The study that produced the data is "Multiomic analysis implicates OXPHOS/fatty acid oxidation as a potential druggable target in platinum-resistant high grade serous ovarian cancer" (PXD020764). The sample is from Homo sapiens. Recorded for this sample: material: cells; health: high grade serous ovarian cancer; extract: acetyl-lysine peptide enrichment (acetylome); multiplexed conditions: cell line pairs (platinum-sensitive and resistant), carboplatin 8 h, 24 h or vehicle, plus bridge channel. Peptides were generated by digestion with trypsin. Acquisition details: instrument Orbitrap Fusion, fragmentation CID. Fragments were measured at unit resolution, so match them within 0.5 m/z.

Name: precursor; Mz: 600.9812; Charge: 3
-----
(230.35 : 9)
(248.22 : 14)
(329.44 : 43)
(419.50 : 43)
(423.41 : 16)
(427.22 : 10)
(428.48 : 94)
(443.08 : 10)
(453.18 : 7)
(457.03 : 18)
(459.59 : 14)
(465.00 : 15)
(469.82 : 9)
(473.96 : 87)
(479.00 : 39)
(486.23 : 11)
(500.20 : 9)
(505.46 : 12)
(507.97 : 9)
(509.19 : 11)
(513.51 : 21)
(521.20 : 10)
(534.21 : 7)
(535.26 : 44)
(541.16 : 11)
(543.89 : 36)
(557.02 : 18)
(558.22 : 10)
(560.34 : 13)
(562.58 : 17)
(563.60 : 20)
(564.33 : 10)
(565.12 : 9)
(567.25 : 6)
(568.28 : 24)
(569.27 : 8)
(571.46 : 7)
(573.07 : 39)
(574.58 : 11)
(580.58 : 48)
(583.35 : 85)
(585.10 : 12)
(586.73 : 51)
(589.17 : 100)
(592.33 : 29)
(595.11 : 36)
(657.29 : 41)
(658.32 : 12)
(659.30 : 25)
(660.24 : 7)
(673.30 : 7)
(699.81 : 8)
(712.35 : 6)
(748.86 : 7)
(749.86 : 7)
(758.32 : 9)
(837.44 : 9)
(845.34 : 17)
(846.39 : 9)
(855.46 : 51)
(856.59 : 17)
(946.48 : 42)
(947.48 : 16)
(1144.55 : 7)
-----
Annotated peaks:
y12(3+): 419.50
y8(2+): 428.48
y9-18(2+): 469.82
b8(2+): 473.96
y9(2+): 479.00
y4-17: 486.23
y10-18(2+): 534.21
y5: 560.34
b10(2+): 573.07
p-18(3+): 595.11
y6: 657.29
y6 isotope: 658.32
b5: 659.30
b5 isotope: 660.24
y15-18(2+): 748.86
y7: 758.32
y8-18: 837.44
b7: 845.34
b7 isotope: 846.39
y8: 855.46
y8 isotope: 856.59
b8: 946.48
b8 isotope: 947.48
b10: 1144.55
Best hit: [+229.1629]-GGDSIGETPTPGASK[+42.0106]R
Est. probability: 0.90
Molecular formula: C72[13C]4H126N21[15N]O28 | Precursor mass error: +0.1 ppm | Backbone bonds with an ion: 7 of 15 | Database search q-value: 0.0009 | Source protein: Splicing factor 3B subunit 1 (SF3B1, O75533) | Residues: 319-334 | Measured neutral mass: 1799.922 Da